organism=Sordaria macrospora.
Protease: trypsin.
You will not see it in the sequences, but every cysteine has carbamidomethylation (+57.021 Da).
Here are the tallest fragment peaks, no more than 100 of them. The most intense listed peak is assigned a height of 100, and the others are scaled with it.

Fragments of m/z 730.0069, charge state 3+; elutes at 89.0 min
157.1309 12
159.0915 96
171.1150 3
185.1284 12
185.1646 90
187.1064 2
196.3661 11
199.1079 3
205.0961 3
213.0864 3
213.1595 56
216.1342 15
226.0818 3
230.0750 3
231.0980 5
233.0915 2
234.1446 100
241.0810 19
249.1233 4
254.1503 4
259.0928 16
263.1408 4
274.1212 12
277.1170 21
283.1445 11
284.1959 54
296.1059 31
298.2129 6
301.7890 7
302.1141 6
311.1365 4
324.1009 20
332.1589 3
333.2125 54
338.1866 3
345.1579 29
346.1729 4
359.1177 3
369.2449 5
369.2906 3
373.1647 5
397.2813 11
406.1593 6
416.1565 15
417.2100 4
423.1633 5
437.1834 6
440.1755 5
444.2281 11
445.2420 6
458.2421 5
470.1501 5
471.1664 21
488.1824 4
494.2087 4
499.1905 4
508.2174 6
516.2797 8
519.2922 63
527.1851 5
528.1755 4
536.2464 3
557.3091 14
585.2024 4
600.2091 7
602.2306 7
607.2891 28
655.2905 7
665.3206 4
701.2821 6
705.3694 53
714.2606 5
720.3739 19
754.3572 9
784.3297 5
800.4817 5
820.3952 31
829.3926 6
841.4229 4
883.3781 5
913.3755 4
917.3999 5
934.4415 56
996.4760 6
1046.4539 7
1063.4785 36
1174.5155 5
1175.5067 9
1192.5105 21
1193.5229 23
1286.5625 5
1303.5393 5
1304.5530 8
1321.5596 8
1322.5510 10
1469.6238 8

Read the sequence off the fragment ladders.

The precursor appears at m/z 730.0069 with charge 3+; its neutral mass is 2186.999 Da.

y series read C-terminus first; origin at water plus a proton (19.018):
y2 234.1446: +215.1268 = tentatively K + S, order unknown
y3 333.2125: +99.0679 = V
y4 519.2922: +186.0797 = W
y5 705.3694: +186.0772 = W
y6 820.3952: +115.0258 = D
y7 934.4415: +114.0463 = N
y8 1063.4785: +129.0370 = E
y9 1192.5105: +129.0320 = E
y10 1321.5596: +129.0491 = E
The whole peptide (MH+) lies 866.45 above the last y ion, matching a gap of unknown composition

We read the b series from the N-terminus, starting from a proton (1.007):
b2 213.1595: +212.1522 = tentatively L/I + V, order unknown
b3 284.1959: +71.0364 = A
b4 397.2813: +113.0854 = L/I
b5 557.3091: +160.0278 = C(+57.02)
b6 720.3739: +163.0648 = Y
b8 996.4760: +276.1021 = tentatively E + F, order unknown

From b 720.3739, y 1321.5596 and the neutral mass: 147.08 = F

What the steps support is [212.1522]ALCYFEEENDWWV[215.1268]; they leave the rest open. I and L are not distinguished.

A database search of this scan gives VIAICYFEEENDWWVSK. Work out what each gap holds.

VI weighs 212.152, for the gap of 212.1522.
SK weighs 215.127, for the gap of 215.1268.
Calculated mass 2186.998 Da; observed 2186.999 Da.

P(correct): 99%
Matched peaks: 234.1446 = y2 | 159.0915 = imm(W) | 185.1646 = a2 | 519.2922 = y4 | 934.4415 = y7 | 213.1595 = b2 | 284.1959 = b3 | 333.2125 = y3 | 705.3694 = y5 | 1063.4785 = y8 | 296.1059 = int(CY-CO) | 820.3952 = y6 | 345.1579 = int(AIC) | 1193.5229 = y9 M+1 | 277.1170 = int(FE) | 1192.5105 = y9 | 471.1664 = int(CYF) | 324.1009 = int(CY) | 720.3739 = b6 | 241.0810 = int(EE-H2O) | 259.0928 = int(EE) | 416.1565 = int(NDW) | 216.1342 = y2-H2O | 557.3091 = b5 | 185.1284 = int(IA) | 274.1212 = int(IC) | 397.2813 = b4 | 283.1445 = int(YF-CO) | 1175.5067 = y9-NH3 | 1304.5530 = y10-NH3 | 1321.5596 = y10 | 600.2091 = int(CYFE) | 602.2306 = int(NDWW) | 1046.4539 = y8-NH3 | 996.4760 = b8 | 302.1141 = int(DW) | 298.2129 = int(IAI) | 437.1834 = int(ICY) | 508.2174 = int(AICY) | 406.1593 = int(FEE) | 1174.5155 = y9-H2O | 1303.5393 = y10-H2O | 917.3999 = y7-NH3 | 231.0980 = int(EE-CO) | 458.2421 = int(IAIC) | 373.1647 = int(WW) | 249.1233 = int(FE-CO) | 311.1365 = int(YF) | 230.0750 = int(ND) | 359.1177 = int(END) | 187.1064 = int(VS)